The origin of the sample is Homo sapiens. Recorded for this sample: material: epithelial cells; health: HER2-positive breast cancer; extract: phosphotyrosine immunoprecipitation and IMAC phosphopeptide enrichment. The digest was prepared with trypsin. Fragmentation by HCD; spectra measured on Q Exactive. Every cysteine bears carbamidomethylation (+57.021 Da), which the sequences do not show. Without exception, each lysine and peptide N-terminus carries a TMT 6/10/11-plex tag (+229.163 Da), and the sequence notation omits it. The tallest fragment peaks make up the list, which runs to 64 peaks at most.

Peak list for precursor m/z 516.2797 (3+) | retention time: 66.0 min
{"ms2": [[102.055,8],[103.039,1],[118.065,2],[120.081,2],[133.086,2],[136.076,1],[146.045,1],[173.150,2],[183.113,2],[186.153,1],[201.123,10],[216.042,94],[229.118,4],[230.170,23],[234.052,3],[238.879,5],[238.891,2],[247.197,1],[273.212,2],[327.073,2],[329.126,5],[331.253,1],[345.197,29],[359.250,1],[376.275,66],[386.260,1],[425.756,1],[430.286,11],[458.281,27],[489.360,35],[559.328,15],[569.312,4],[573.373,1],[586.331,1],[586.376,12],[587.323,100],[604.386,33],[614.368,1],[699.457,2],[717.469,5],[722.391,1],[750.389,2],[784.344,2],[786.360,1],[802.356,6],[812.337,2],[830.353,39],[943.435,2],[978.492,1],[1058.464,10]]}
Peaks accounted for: {"imm(E)": 102.055, "imm(Y)": 136.076, "internal LD-CO": 201.123, "imm(Y(ph))": 216.042, "internal LD": 229.118, "cleaved tag": 230.170, "b_1": 345.197, "y_1-NH3": 359.250, "y_1": 376.275, "a_2": 430.286, "b_2": 458.281, "y_2": 489.360, "a_3": 559.328, "b_3-H2O": 569.312, "y_3-H2O": 586.376, "b_3": 587.323, "y_3": 604.386, "y_4-H2O": 699.457, "y_4": 717.469, "a_4": 802.356, "b_4-H2O": 812.337, "b_4": 830.353, "b_5": 943.435, "b_6": 1058.464}
Top candidate: DLEY[+79.9663]LDLK
Match confidence: very high
Modified residues: phosphorylation on Y4 | Molecular formula: C62[13C]8H114N11[15N]2O23P | Calculated monoisotopic mass: 1545.8097 Da | Precursor error: +4.9 ppm | Explained intensity: 92% | Cleavages seen: 7 of 7 | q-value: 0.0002 | Protein match: Pleckstrin homology domain-containing family A member 7 (PLEKHA7, Q6IQ23) | Position in protein: 662-669 | Taxon: Homo sapiens | Precursor neutral mass: 1545.817 Da